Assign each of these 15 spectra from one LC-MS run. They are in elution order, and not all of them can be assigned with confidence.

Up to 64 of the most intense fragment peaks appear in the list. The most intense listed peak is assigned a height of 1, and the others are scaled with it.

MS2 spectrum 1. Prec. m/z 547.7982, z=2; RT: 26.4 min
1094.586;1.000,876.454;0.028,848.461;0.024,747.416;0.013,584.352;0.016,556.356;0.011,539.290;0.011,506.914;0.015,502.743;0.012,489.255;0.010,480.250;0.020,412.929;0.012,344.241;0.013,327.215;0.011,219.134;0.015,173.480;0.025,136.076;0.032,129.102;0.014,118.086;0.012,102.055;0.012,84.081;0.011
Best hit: RVAKEYETV, probability 90%
Explained intensity: 92%
Annotated peaks:
- 118.086: y1
- 219.134: y2
- 327.215: b3
- 584.352: b5
- 747.416: b6
- 876.454: b7
- 489.255: b8^2
- 480.250: b8-H2O^2
- 556.356: a5
- 848.461: a7
- 1094.586: prec
- 84.081: imm(K-NH3)
- 102.055: imm(E)
- 136.076: imm(Y)

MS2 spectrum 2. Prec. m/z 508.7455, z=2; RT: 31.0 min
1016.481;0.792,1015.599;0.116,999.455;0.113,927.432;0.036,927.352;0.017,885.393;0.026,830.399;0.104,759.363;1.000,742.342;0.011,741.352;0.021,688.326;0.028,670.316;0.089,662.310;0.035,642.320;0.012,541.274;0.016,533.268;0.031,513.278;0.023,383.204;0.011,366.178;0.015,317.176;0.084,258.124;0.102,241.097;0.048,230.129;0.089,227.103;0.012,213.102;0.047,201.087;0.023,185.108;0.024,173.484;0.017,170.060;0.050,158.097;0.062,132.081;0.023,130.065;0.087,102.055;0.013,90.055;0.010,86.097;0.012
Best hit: WAPERSAEA, probability 98%
Explained intensity: 75%
Annotated peaks:
- 90.055: y1
- 533.268: y5
- 662.310: y6
- 759.363: y7
- 830.399: y8
- 258.124: b2
- 927.432: b8
- 201.087: y2-H2O
- 741.352: y7-H2O
- 742.342: y7-NH3
- 230.129: a2
- 1016.481: prec
- 227.103: internal PE
- 383.204: internal PER
- 541.274: internal PERSA
- 670.316: internal PERSAE
- 102.055: imm(E)

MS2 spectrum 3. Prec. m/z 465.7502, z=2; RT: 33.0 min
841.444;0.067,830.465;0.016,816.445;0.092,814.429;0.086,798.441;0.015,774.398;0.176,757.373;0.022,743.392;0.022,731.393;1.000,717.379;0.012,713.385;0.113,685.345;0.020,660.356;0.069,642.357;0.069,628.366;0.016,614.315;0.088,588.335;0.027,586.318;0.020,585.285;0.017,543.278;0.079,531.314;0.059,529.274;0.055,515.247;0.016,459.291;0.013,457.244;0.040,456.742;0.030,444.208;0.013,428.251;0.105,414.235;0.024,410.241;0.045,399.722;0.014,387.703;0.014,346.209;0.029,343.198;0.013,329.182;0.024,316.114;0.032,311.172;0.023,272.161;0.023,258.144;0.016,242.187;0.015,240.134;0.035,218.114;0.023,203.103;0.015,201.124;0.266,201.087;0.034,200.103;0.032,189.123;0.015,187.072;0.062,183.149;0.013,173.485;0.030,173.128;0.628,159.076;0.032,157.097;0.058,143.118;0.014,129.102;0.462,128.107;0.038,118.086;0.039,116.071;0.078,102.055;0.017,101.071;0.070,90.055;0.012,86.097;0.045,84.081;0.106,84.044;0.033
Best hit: GVGEELKQA, probability 99%
Explained intensity: 31%
Annotated peaks:
- 90.055: y1
- 218.114: y2
- 346.209: y3
- 459.291: y4
- 588.335: y5
- 717.379: y6
- 774.398: y7
- 387.703: y7^2
- 157.097: b2
- 585.285: b6
- 713.385: b7
- 841.444: b8
- 200.103: y2-H2O
- 201.087: y2-NH3
- 329.182: y3-NH3
- 757.373: y7-NH3
- 129.102: a2
- 456.742: prec-H2O^2
- 316.114: internal GEE
- 84.044: imm(E-H2O)
- 84.081: imm(K-NH3)
- 86.097: imm(L/I)
- 101.071: imm(Q)
- 102.055: imm(E)

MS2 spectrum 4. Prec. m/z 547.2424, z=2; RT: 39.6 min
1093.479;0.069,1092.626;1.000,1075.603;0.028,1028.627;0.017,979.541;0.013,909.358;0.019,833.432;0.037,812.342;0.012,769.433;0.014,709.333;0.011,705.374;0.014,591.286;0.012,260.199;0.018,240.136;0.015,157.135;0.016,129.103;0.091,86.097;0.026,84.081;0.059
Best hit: no reliable match

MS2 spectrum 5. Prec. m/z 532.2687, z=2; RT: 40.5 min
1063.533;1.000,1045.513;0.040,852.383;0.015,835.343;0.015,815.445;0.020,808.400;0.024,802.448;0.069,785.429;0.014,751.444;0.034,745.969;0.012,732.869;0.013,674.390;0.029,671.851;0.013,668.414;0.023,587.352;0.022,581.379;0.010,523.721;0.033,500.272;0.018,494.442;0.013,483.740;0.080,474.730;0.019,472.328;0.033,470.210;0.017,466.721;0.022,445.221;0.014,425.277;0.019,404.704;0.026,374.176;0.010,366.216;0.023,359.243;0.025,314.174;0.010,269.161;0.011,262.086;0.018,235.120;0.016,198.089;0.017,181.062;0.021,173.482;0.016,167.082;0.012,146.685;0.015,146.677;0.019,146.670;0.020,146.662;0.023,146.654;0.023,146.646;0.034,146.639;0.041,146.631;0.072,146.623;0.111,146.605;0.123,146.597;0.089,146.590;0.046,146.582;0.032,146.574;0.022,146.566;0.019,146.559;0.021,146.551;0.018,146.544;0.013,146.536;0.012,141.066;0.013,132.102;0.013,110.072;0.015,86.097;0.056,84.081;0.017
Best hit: NM[Oxidation]QSDLRAL, probability 85%
Explained intensity: 49%
Annotated peaks:
- 132.102: y1
- 359.243: y3
- 472.328: y4
- 587.352: y5
- 674.390: y6
- 802.448: y7
- 262.086: b2
- 466.721: b8^2
- 785.429: y7-NH3
- 198.089: b2-CH4SO
- 1063.533: prec
- 86.097: imm(L/I)

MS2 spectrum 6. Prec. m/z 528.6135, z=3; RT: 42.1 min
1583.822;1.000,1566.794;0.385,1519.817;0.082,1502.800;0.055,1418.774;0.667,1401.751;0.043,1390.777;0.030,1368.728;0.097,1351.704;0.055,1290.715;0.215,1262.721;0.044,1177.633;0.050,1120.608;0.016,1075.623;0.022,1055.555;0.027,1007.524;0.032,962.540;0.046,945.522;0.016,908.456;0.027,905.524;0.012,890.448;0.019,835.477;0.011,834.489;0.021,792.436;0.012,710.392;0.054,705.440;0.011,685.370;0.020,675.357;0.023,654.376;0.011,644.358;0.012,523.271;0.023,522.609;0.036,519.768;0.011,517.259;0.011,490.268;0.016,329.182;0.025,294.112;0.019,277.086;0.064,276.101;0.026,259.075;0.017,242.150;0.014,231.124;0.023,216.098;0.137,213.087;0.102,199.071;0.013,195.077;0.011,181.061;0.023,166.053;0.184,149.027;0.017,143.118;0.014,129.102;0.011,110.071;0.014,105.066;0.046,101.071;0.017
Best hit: SQLQEGKHVIGLQM[Oxidation], probability 98%
Explained intensity: 71%
Annotated peaks:
- 166.053: y1
- 294.112: y2
- 1368.728: y12
- 216.098: b2
- 329.182: b3
- 908.456: b8
- 1007.524: b9
- 1120.608: b10
- 1177.633: b11
- 1290.715: b12
- 1418.774: b13
- 276.101: y2-H2O
- 277.086: y2-NH3
- 1351.704: y12-NH3
- 199.071: b2-NH3
- 890.448: b8-H2O
- 1401.751: b13-NH3
- 1262.721: a12
- 1390.777: a13
- 522.609: prec-H2O^3
- 1583.822: prec
- 242.150: internal QL
- 101.071: imm(Q)
- 110.071: imm(H)

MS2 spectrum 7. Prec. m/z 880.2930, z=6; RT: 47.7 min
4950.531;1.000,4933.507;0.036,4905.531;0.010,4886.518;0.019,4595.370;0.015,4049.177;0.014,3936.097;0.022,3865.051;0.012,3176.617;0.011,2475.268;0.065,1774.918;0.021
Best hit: no peptide assigned

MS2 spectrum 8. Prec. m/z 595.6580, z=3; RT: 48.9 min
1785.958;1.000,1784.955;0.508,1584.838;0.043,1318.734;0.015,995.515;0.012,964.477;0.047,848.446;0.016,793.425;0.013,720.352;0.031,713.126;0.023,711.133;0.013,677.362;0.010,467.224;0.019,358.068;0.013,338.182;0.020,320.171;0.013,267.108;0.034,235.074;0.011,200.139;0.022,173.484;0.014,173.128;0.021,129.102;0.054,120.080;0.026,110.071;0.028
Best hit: SIHEPLLFKSGSKENV, probability 90%
Explained intensity: 88%
Annotated peaks:
- 720.352: y7
- 848.446: y8
- 995.515: y9
- 1318.734: y12
- 1584.838: y14
- 338.182: b3
- 467.224: b4
- 677.362: b6
- 320.171: b3-H2O
- 173.128: a2
- 1784.955: prec
- 110.071: imm(H)
- 120.080: imm(F)
- 1785.958: prec 13C

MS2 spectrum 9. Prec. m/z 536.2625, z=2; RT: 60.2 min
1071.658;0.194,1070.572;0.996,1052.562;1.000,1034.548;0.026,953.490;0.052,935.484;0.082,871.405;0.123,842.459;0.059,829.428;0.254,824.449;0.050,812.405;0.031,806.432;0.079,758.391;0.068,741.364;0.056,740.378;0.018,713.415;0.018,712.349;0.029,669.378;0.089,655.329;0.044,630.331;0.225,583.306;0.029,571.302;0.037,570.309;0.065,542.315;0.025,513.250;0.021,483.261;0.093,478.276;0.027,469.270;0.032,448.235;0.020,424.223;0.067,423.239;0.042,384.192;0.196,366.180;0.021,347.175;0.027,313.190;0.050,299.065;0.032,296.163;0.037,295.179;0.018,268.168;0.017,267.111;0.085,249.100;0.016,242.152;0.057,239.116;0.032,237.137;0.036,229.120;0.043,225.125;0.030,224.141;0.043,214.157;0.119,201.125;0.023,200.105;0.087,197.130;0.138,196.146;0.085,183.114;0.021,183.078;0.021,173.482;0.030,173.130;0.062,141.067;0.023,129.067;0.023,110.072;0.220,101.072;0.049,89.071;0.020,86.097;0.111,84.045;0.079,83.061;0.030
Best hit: no reliable match

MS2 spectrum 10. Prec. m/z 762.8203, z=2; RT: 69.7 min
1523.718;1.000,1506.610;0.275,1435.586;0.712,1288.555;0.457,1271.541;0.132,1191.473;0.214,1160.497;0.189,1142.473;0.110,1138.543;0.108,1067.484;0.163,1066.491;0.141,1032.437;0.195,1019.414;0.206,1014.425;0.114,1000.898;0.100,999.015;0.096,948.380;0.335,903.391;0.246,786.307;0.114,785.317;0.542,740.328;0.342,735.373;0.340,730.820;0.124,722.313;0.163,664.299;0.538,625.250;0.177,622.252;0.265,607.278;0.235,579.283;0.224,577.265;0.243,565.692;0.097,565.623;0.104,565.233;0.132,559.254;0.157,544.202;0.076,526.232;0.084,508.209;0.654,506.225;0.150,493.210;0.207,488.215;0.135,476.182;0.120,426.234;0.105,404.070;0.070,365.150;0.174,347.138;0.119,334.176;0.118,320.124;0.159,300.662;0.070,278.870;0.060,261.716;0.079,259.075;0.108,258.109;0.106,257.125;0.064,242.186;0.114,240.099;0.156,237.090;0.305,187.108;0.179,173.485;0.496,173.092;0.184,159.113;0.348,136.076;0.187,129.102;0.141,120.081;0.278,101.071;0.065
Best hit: SVFGDAYYEQQM[Oxidation]A, probability 99%
Explained intensity: 56%
Annotated peaks:
- 237.090: y2
- 365.150: y3
- 493.210: y4
- 622.252: y5
- 785.317: y6
- 948.380: y7
- 1019.414: y8
- 1191.473: y10
- 187.108: b2
- 334.176: b3
- 506.225: b5
- 577.265: b6
- 740.328: b7
- 903.391: b8
- 1032.437: b9
- 1160.497: b10
- 1288.555: b11
- 1435.586: b12
- 173.092: y2-CH4SO
- 347.138: y3-H2O
- 476.182: y4-NH3
- 488.215: b5-H2O
- 559.254: b6-H2O
- 722.313: b7-H2O
- 1014.425: b9-H2O
- 1142.473: b10-H2O
- 159.113: a2
- 730.820: prec-CH4SO^2
- 240.099: internal EQ-H2O
- 257.125: internal QQ
- 258.109: internal EQ
- 320.124: internal FGD
- 101.071: imm(Q)
- 120.081: imm(F)
- 136.076: imm(Y)

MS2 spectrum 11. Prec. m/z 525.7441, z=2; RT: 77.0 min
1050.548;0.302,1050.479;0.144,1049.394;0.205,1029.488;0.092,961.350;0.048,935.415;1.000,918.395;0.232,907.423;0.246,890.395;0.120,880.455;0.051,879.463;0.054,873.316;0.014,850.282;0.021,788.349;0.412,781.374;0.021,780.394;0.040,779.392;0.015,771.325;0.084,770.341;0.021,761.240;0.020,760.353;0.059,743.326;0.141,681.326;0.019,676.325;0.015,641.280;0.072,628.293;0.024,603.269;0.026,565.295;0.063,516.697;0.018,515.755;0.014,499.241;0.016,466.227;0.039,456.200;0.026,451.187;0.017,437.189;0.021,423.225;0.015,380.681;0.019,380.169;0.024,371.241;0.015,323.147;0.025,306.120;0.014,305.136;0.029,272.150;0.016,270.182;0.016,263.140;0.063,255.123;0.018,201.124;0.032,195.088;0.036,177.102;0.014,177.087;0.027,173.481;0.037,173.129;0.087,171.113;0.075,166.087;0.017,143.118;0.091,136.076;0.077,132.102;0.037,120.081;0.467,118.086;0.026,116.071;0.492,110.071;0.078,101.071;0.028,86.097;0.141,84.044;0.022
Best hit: no reliable match

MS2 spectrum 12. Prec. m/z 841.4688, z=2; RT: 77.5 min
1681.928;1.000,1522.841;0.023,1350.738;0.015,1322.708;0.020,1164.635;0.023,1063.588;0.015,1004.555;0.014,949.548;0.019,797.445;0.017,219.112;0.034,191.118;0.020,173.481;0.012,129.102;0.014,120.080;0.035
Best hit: FALSVTNPLHELKAAA, probability 90%
Explained intensity: 94%
Annotated peaks:
- 949.548: y9
- 1063.588: y10
- 1164.635: y11
- 1350.738: y13
- 219.112: b2
- 1322.708: b12
- 191.118: a2
- 1681.928: prec
- 120.080: imm(F)

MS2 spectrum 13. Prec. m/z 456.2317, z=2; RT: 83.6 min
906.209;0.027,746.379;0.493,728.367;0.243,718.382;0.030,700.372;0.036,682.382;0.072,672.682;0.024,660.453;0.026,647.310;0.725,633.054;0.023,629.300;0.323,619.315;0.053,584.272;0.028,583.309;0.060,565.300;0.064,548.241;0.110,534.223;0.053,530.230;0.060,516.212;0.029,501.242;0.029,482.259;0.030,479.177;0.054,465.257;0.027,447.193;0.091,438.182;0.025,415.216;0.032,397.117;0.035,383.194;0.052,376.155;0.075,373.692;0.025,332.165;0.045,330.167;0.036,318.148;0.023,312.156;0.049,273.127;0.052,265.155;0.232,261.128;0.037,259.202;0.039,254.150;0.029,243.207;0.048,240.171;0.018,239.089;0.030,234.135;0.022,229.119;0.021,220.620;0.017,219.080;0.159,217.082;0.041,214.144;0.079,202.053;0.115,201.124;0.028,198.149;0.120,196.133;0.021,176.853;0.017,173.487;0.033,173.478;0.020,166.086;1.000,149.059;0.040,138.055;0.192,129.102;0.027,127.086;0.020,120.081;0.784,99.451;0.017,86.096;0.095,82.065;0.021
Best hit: AM[Oxidation]LDTVVF, probability 95%
Explained intensity: 76%
Annotated peaks:
- 166.086: y1
- 265.155: y2
- 219.080: b2
- 332.165: b3
- 447.193: b4
- 548.241: b5
- 647.310: b6
- 746.379: b7
- 383.194: b4-CH4SO
- 530.230: b5-H2O
- 583.309: b6-CH4SO
- 629.300: b6-H2O
- 682.382: b7-CH4SO
- 728.367: b7-H2O
- 619.315: a6
- 718.382: a7
- 201.124: internal TV
- 217.082: internal DT
- 229.119: internal LD
- 261.128: internal M[Oxidation]L
- 312.156: internal LDT-H2O
- 330.167: internal LDT
- 376.155: internal M[Oxidation]LD
- 86.096: imm(L/I)
- 120.081: imm(F)

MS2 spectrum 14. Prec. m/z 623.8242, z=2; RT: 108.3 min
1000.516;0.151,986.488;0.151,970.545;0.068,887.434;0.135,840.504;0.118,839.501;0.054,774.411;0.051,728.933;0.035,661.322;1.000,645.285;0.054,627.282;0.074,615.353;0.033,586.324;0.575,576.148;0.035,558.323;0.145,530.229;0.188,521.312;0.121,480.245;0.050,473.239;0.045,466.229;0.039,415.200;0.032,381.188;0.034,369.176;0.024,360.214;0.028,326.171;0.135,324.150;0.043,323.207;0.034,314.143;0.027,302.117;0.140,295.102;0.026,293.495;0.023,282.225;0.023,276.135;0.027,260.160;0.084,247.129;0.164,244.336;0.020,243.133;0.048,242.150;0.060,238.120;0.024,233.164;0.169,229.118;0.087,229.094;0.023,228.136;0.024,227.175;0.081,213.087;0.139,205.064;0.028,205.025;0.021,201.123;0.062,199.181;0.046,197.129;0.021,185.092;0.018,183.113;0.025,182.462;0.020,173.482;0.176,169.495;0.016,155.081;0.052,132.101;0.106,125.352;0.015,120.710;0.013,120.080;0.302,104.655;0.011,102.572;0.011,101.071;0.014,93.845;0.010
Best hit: FLPDLPGM[Oxidation]IDL, probability 95%
Explained intensity: 68%
Annotated peaks:
- 132.101: y1
- 247.129: y2
- 360.214: y3
- 661.322: y6
- 774.411: y7
- 986.488: y9
- 473.239: b4
- 586.324: b5
- 887.434: b8
- 1000.516: b9
- 229.118: y2-H2O
- 233.164: a2
- 155.081: internal PG
- 185.092: internal PD-CO
- 205.064: internal GM[Oxidation]
- 213.087: internal PD
- 302.117: internal PGM[Oxidation]
- 326.171: internal LPD
- 415.200: internal LPGM[Oxidation]
- 480.245: internal PDLPG
- 530.229: internal PGM[Oxidation]ID
- 627.282: internal PDLPGM[Oxidation]
- 120.080: imm(F)

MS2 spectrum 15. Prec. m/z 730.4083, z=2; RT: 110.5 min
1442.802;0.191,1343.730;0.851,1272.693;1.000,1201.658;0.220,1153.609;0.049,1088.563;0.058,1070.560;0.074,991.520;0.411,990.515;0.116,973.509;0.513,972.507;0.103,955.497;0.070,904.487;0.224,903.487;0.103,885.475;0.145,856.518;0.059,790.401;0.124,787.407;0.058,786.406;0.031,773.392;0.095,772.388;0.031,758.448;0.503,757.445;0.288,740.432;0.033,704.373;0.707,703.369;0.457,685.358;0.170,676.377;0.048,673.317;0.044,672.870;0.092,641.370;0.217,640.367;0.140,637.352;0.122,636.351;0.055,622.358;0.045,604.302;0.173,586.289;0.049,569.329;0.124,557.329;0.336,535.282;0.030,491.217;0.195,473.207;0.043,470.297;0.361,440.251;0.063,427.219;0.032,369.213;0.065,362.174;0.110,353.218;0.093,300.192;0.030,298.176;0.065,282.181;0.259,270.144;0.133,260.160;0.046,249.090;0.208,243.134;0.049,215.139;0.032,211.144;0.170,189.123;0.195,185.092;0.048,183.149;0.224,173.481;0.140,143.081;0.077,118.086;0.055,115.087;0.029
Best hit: unassigned

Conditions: In terms of species, the sample is from Homo sapiens. The sample: run type: fraction series; strain: SK-N-MC expressing HLA-A*02:01; material: cells; health: Ewing sarcoma; treatment: untreated; extract: HLA class I peptides (bb7.2 immunoprecipitation); fraction: 1. Peptides analyzed as is, no protease digest. Recorded on Orbitrap Fusion.